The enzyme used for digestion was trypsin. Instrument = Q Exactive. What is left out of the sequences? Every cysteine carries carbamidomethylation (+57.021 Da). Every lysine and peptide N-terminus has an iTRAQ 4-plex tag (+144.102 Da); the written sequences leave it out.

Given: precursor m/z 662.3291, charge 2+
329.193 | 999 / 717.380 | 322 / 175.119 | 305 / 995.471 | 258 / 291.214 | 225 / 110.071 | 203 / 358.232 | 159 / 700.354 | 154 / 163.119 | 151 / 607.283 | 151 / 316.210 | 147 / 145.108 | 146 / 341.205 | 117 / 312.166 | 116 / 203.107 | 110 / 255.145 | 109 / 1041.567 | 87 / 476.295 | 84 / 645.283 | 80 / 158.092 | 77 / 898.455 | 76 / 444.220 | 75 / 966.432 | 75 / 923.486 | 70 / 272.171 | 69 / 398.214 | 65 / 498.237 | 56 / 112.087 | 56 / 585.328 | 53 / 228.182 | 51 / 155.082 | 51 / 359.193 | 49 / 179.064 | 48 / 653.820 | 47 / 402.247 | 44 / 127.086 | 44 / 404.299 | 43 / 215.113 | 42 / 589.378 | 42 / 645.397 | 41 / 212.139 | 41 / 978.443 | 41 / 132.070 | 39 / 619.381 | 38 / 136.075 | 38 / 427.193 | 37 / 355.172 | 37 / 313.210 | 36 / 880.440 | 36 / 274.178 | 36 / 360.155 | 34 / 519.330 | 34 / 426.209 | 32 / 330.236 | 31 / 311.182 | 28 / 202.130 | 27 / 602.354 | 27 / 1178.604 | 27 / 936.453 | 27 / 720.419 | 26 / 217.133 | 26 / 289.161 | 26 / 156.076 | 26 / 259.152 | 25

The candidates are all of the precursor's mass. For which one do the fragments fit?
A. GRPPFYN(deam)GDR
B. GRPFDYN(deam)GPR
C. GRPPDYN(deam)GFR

Option: B; peptide: GRPFDYN(deam)GPR. How many b and y ions match? 4 for A, 14 for B and 4 for C.

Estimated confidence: 0.99
Fragment ions:
ion	m/z
R-17 immonium	112.087
GP-28 internal	127.086
Y immonium	136.075
whole tag	145.108
GP internal	155.082
y_1-17	158.092
y_1	175.119
b_1	202.130
y_2-17	255.145
y_2	272.171
y_3-18	311.182
y_3-17	312.166
y_3	329.193
a_2	330.236
b_2-17	341.205
b_2	358.232
b_5^2	359.193
PFD internal	360.155
y_4-18	426.209
y_4-17	427.193
y_4	444.220
b_7^2	498.237
b_4-17	585.328
b_4	602.354
y_5	607.283
prec-17^2	653.820
b_5-17	700.354
b_5	717.380
b_6	880.440
y_8	966.432
b_7-17	978.443
b_7	995.471